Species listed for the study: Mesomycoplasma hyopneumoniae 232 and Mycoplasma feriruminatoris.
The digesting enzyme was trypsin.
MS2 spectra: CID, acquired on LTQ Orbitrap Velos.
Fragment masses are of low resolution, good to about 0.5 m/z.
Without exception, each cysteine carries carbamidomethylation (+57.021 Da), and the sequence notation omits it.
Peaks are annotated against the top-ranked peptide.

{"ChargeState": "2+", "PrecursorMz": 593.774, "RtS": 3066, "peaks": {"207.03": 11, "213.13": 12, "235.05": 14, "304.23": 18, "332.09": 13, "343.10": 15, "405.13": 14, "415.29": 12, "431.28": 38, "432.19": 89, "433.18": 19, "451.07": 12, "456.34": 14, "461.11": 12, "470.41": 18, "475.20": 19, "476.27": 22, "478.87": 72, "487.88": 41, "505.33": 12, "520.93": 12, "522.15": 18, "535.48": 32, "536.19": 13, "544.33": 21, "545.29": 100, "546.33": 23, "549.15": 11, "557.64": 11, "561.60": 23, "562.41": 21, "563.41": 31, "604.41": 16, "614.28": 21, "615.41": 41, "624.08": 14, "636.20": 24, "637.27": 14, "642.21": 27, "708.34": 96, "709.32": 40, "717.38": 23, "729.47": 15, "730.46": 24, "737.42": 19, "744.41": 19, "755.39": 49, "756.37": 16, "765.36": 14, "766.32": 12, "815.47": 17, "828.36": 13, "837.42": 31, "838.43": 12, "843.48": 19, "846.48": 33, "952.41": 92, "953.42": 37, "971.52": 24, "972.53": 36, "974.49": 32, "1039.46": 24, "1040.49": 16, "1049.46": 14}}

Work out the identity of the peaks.
304.23 y(2) +ER
432.19 y(3) +Q
545.29 y(4) +I
708.34 y(5) +Y
837.42 y(6) +E
952.41 y(7) +D
1039.46 y(8) +S
235.05 b(2) +FS
642.21 b(5) +DEY
755.39 b(6) +I
332.09 b(3)-H2O
461.11 b(4)-H2O
207.03 a(2)
433.18 y(3) M+1
546.33 y(4) M+1
709.32 y(5) M+1
756.37 b(6) M+1
838.43 y(6) M+1
953.42 y(7) M+1
1040.49 y(8) M+1

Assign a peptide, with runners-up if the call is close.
{"FSDEYIQER": "99%"}

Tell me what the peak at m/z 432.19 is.
The peak at m/z 432.19 comes from y(3), that is, the last 3 residues (QER), charge 1+.